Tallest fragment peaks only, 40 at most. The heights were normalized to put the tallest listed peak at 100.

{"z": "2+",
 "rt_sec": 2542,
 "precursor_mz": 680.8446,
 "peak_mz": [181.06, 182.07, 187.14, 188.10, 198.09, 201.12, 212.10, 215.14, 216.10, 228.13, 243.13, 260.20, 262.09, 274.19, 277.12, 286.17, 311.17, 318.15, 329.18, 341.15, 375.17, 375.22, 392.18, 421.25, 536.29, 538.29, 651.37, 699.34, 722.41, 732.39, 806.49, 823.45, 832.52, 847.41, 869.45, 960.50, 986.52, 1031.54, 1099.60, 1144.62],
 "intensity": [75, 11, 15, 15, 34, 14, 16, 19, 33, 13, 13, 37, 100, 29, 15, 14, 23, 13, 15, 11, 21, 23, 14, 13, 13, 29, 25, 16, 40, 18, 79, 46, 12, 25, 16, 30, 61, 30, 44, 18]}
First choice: NM(ox)LYTALYDIK
Match confidence: 0.99
Other contenders: none
Mods: oxidation on M2
Monoisotopic mass: 1359.6744 Da
Explained intensity: 47%
Protein: 1-deoxy-D-xylulose-5-phosphate synthase (dxs, Q8KFI9)
Protein positions: 465-475
Order not shown by the fragments: N1-M2, I10-K11
Assignments: 198.09 is b2-CH4SO+ | 260.20 is y2+ | 262.09 is b2+ | 286.17 is internal TAL | 311.17 is b3-CH4SO+ | 375.17 is b3+ | 375.22 is y3+ | 392.18 is internal LYD | 538.29 is y4+ | 651.37 is y5+ | 722.41 is y6+ | 823.45 is y7+ | 986.52 is y8+ | 1099.60 is y9+
Further peaks fit a co-eluting peptide: NTLALDLTEDVR (2+), giving 216.10 is b2+ | 274.19 is y2+ | 329.18 is b3+ | 732.39 is y6+ | 847.41 is y7+ | 960.50 is y8+ | 1031.54 is y9+ | 1144.62 is y10+

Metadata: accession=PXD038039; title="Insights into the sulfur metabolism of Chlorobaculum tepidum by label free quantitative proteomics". Species: Chlorobaculum tepidum TLS. The proteins had been digested by trypsin. Dissociation method: HCD.